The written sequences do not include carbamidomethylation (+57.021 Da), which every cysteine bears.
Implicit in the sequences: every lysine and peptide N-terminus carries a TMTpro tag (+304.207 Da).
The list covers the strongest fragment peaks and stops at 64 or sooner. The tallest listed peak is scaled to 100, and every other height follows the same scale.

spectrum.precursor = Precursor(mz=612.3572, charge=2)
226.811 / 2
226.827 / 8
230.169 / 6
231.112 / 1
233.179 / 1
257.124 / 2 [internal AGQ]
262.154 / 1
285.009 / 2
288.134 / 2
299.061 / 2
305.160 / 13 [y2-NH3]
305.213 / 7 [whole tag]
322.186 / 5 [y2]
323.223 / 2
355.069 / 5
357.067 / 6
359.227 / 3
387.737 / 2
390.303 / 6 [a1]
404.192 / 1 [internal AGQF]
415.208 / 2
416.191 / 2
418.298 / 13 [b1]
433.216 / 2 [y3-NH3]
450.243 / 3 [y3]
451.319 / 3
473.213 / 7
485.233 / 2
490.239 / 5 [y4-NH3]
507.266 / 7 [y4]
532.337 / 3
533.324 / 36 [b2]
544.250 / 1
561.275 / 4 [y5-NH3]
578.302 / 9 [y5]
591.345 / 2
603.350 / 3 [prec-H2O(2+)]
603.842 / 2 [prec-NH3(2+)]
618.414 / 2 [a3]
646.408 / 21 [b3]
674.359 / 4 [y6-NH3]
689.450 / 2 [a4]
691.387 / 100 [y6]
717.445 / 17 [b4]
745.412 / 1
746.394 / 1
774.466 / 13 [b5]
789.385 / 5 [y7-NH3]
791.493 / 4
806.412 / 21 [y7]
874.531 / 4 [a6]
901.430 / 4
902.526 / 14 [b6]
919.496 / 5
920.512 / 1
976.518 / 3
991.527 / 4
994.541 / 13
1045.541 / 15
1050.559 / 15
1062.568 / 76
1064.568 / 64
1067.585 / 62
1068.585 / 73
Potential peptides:
#1 IDLAGQFR: 0.99
Chemical formula: C49[13C]7H91N13[15N]2O15
Calculated monoisotopic mass: 1222.6995 Da
Matched intensity: 44%
Bonds covered: 6 of 7
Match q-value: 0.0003
From protein: Acetylornithine/succinyldiaminopimelate aminotransferase (argD, Q6MRF9)
Position in protein: 51-58
Taxon: Bdellovibrio bacteriovorus
Observed mass: 1222.700 Da

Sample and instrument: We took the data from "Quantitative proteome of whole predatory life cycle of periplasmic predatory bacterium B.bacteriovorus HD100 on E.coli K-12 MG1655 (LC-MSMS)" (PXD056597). The sample originates from Bdellovibrio bacteriovorus HD100. Conditions of this sample: strain: HD100 and K-12 MG1655; material: cell pellet; genotype: wild type; medium: Ca/HEPES buffer. Protease for the digest: trypsin. The experiment used Orbitrap Fusion Lumos as its mass spectrometer.